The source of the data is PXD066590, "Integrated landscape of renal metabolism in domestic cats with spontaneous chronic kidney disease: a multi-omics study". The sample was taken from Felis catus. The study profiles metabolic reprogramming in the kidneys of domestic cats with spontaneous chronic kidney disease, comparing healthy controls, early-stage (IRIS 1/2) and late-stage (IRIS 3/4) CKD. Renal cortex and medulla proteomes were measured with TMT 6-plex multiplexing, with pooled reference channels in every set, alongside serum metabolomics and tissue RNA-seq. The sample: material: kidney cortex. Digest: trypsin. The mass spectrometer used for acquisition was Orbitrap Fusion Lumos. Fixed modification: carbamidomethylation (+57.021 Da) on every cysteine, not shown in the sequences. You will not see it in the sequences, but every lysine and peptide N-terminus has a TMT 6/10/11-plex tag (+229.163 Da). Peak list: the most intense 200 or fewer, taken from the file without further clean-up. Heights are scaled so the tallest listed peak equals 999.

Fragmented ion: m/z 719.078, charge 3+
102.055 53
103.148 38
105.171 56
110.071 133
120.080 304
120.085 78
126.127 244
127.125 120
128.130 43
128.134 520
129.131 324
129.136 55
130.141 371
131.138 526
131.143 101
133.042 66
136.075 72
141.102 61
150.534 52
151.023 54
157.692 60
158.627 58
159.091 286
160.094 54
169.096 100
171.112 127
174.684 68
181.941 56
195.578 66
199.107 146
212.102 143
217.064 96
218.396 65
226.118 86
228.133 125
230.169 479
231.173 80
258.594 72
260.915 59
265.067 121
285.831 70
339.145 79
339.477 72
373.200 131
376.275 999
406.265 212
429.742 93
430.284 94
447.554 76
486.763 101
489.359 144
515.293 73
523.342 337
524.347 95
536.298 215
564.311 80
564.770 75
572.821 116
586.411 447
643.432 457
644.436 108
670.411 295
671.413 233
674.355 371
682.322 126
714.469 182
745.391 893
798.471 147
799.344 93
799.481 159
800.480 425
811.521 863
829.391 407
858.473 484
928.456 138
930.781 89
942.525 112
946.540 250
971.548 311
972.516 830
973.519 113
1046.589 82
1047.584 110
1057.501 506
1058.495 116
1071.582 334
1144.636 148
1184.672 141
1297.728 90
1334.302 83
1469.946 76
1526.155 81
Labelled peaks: immonium E (102.055), tag reporter (126.127), tag reporter (127.125), tag reporter (128.130), tag reporter (128.134), tag reporter (129.131), tag reporter (129.136), tag reporter (130.141), tag reporter (131.138), tag reporter (131.143), immonium C(cam) (133.042), internal-PA-28 (141.102), internal-PA (169.096), internal-PAG (226.118), internal-LN (228.133), intact tag (230.169), intact tag 13C (231.173), y1 (376.275), y6^2 (406.265), b2 (430.284), y2 (489.359), y3 (586.411), y4 (643.432), y4 13C (644.436), b4 (674.355), y5 (714.469), b5 (745.391), y6 (811.521), b6 (858.473), y7 (971.548), b7 (972.516), b7 13C (973.519), b8 (1071.582), b9 (1184.672)
What it could be:
1. TVEDALNVLCPAGPIK: very strong
Mods: only the fixed ones
Monoisotopic mass: 2154.2124 Da
Explained intensity: 57%
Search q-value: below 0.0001
Observed mass: 2154.212 Da
Order not shown by the fragments: T1-V2, E3-D4